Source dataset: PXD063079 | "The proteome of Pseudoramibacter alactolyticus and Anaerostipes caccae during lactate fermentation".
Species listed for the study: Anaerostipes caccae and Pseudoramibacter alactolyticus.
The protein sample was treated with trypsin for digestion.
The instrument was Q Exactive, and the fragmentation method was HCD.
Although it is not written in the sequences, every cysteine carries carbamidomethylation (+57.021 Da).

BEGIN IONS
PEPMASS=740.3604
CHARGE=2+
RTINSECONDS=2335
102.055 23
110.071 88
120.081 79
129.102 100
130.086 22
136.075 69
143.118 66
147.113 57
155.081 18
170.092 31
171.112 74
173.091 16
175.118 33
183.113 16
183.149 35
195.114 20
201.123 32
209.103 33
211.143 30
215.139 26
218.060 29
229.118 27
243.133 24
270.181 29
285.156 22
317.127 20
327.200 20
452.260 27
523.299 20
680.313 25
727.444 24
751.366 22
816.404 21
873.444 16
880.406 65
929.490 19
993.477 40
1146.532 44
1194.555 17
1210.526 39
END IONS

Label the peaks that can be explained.
y_1-H2O = 129.102, b_2 = 171.112, a_2 = 143.118, y_8 = 880.406, y_1 = 147.113, y_9 = 993.477, y_11 = 1210.526, b_3 = 270.181, Imm-E = 102.055, y_1-NH3 = 130.086, y_7 = 751.366, y_8-CH4SO = 816.404, b_4 = 327.200, int VGC = 317.127, y_9-CH4SO = 929.490

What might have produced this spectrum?
GLVGCIEATDAM(ox)VK
Est. probability: 0.99
Competing matches: none in contention

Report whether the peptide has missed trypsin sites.
No missed sites.

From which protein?
BMC domain protein (HMP0721_2480, E6MKE4, Pseudoramibacter alactolyticus), residues 13 to 26.

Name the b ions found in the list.
b2, b3 and b4.